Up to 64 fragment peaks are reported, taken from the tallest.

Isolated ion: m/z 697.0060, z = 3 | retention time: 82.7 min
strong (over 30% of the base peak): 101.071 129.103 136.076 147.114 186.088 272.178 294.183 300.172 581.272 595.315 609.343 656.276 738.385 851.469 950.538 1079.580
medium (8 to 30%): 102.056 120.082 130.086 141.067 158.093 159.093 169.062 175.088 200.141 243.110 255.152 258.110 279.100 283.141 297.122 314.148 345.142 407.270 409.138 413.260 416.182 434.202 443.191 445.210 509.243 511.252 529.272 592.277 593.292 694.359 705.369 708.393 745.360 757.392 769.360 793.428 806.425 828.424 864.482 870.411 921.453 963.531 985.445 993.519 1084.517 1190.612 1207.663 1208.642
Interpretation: WLISQEAIYDTIM[+15.9949]NM[+15.9949]TK - 0.99
Calculated mass: 2087.9908 Da; Mass error: +2.6 ppm; Share of listed intensity explained: 35%; Cleavages seen: 10 of 16; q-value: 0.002; Protein match: ATP synthase subunit a (ATP6, P00854); Species: Saccharomyces cerevisiae; Order taken from the database: W1-L2, S4-E6, I8-Y9, N14-T16
Fragment matches: 101.07 [Q immonium]; 102.06 [E immonium]; 129.10 [y1-H2O]; 130.09 [y1-NH3]; 136.08 [Y immonium]; 147.11 [y1]; 159.09 [W immonium]; 272.18 [a2]; 300.17 [b2]; 345.14 [int. SQE]; 413.26 [b3]; 416.18 [int. SQEA]; 509.24 [y4]; 592.28 [y5-CH4SO]; 656.28 [y5]; 757.39 [b6]; 769.36 [y6]; 828.42 [b7]; 870.41 [y7]; 985.45 [y8]

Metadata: The sample analysed here came from Saccharomyces cerevisiae. Conditions of this sample: material: mitochondria; genotype: fmp40 deletion; method: Orbitrap Exploris 480, DDA positive mode. Proteins were digested with trypsin. Fragmentation was carried out by HCD.